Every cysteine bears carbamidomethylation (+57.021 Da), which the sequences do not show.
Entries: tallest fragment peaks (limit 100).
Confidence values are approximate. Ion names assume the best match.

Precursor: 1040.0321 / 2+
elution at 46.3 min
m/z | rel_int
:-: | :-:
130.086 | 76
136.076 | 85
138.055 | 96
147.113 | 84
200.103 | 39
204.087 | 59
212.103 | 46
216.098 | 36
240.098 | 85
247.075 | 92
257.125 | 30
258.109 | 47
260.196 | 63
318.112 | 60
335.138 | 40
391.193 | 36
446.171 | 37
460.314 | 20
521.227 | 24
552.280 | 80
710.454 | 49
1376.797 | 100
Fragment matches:
mz,ion
147.113,y1
260.196,y2
460.314,y4
710.454,y6
1376.797,y12
247.075,b2
318.112,b3
446.171,b4
130.086,y1-NH3
200.103,internal-AQ
212.103,internal-PN
240.098,internal-QE-H2O
257.125,internal-QQ
258.109,internal-QE
Rank 1: MDAQQEPNVQLDHLSLLK
Estimated probability: 0.90
Other contenders: none
Elemental formula: C89H147N25O30S
Calculated monoisotopic mass: 2078.0466 Da
Matched intensity: 65%
Bonds covered: 8 of 17
Protein match: Nucleobindin-1 (NUCB1, A0A3Q2KN19)
Protein's organism: Equus caballus

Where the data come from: Species sampled: Equus caballus. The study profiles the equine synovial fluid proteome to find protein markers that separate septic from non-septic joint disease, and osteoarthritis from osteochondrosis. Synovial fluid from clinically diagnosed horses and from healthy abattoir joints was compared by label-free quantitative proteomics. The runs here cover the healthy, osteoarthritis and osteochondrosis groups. The sample: material: synovial fluid; health: healthy; collection: post mortem, abattoir; extract: ProteoMiner low-abundance protein enrichment, on-bead tryptic digest. The peptides result from digestion with trypsin. Measurements were performed with Q Exactive as the instrument.